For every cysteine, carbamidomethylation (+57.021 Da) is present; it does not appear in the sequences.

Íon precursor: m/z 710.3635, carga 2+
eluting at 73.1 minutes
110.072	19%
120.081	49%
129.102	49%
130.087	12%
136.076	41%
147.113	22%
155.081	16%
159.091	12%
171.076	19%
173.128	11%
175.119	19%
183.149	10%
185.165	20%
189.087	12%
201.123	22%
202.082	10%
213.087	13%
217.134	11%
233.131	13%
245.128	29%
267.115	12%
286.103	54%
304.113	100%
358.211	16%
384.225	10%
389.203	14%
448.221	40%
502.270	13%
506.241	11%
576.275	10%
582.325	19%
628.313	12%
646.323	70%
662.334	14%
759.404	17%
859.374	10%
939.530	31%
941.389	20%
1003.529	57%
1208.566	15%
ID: STDLPFLPTPM(ox)GK (prob. 99%)
Molecular formula: C64H102N14O20S; Precursor error: +0.6 ppm; Share of listed intensity explained: 67%; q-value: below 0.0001; From protein: 2-hydroxyacyl-CoA lyase (100123260, A0A7M7G927); Protein's organism: Nasonia vitripennis; Observed mass: 1418.712 Da; Residues whose order the peaks leave open: S1-T2, P5-F6, P8-T9, P10-G12
What each peak is: 120.081 (imm(F)), 129.102 (y1-H2O), 130.087 (y1-NH3), 147.113 (y1), 171.076 (b2-H2O), 189.087 (b2), 217.134 (PF-CO internal), 245.128 (PF internal), 286.103 (b3-H2O), 304.113 (b3), 358.211 (LPF internal), 384.225 (y4-CH4SO), 448.221 (y4), 502.270 (y9^2), 582.325 (y6-CH4SO), 628.313 (y6-H2O), 646.323 (y6), 759.404 (y7), 939.530 (y9-CH4SO), 1003.529 (y9)

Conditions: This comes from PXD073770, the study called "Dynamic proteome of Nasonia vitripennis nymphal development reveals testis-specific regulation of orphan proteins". Sample source (organism): Nasonia vitripennis. The protease used was trypsin. Analysis was carried out on Q Exactive HF.